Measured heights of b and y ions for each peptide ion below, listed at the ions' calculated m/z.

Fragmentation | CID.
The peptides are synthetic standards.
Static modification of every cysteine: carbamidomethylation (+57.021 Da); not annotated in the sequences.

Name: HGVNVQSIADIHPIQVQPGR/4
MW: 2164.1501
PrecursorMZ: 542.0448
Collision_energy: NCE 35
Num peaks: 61
165.100 1 y3²⁺
175.119 1 y1
195.088 1 b2
204.603 1 b4²⁺
229.130 1 y4²⁺
232.140 1 y2
254.137 6 b5²⁺
278.664 1 y5²⁺
294.156 1 b3
318.167 11 b6²⁺
329.193 6 y3
344.530 2 y9³⁺
361.683 11 b7²⁺
382.224 1 y10³⁺
399.235 1 y7²⁺
408.199 13 b4
418.225 9 b8²⁺
444.246 1 y12³⁺
447.761 3 y8²⁺
453.743 14 b9²⁺
456.905 2 b13³⁺
457.252 2 y4
481.940 12 y13³⁺
494.600 1 b14³⁺
507.267 13 b5
510.951 9 y14³⁺
511.257 9 b10²⁺
516.291 4 y9²⁺
553.637 3 y15³⁺
556.320 3 y5
567.799 1 b11²⁺
570.309 4 b16³⁺
572.833 11 y10²⁺
586.660 3 y16³⁺
612.995 5 b17³⁺
624.674 1 y17³⁺
630.346 28 y11²⁺
635.326 7 b6
636.328 4 b12²⁺
645.346 1 b18³⁺
665.865 100 y12²⁺
676.704 1 y19³⁺
684.379 2 y6
722.358 39 b7
722.407 39 y13²⁺
741.397 1 b14²⁺
765.923 71 y14²⁺
797.463 1 y7
805.426 5 b15²⁺
829.952 2 y15²⁺
835.442 1 b8
854.960 1 b16²⁺
894.516 1 y8
906.479 1 b9
918.989 1 b17²⁺
936.508 1 y17²⁺
967.516 1 b18²⁺
1014.553 1 y19²⁺
1021.506 1 b10
1031.574 1 y9
1134.590 1 b11

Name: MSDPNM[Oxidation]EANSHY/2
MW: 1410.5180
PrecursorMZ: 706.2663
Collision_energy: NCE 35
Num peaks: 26
219.080 2 b2
319.140 4 y2
334.107 8 b3
406.172 5 y3
431.159 1 b4
434.169 1 y7²⁺
491.190 5 y8²⁺
520.215 11 y4
539.717 100 y9²⁺
545.202 2 b5
591.252 13 y5
597.230 77 y10²⁺
615.729 11 b11²⁺
640.746 8 y11²⁺
692.238 5 b6
720.295 10 y6
821.280 5 b7
867.330 7 y7
892.318 7 b8
981.373 5 y8
1006.360 3 b9
1078.426 34 y9
1093.392 1 b10
1193.453 9 y10
1230.451 1 b11
1280.485 4 y11

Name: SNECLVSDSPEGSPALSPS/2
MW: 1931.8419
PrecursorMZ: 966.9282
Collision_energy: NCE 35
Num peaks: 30
290.135 1 y3
331.125 3 b3
403.219 1 y4
474.256 1 y5
491.155 5 b4
571.309 10 y6
604.240 18 b5
658.341 7 y7
703.308 67 b6
715.362 7 y8
790.340 12 b7
844.405 5 y9
905.367 56 b8
941.457 31 y10
992.399 33 b9
1028.490 32 y11
1089.452 2 b10
1143.516 18 y12
1218.494 16 b11
1230.548 100 y13
1275.516 11 b12
1329.617 24 y14
1362.548 30 b13
1442.701 5 y15
1459.601 1 b14
1530.638 8 b15
1602.732 2 y16
1643.722 1 b16
1730.754 2 b17
1731.774 3 y17

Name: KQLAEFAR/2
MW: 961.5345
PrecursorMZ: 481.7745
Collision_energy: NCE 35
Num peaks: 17
175.119 13 y1
221.145 1 b4²⁺
246.156 5 y2
257.161 6 b2
297.156 2 y5²⁺
359.200 3 b6²⁺
370.245 11 b3
393.224 22 y3
417.727 16 y7²⁺
441.282 11 b4
522.267 17 y4
570.325 8 b5
593.304 46 y5
706.388 95 y6
717.393 3 b6
788.430 5 b7
834.447 100 y7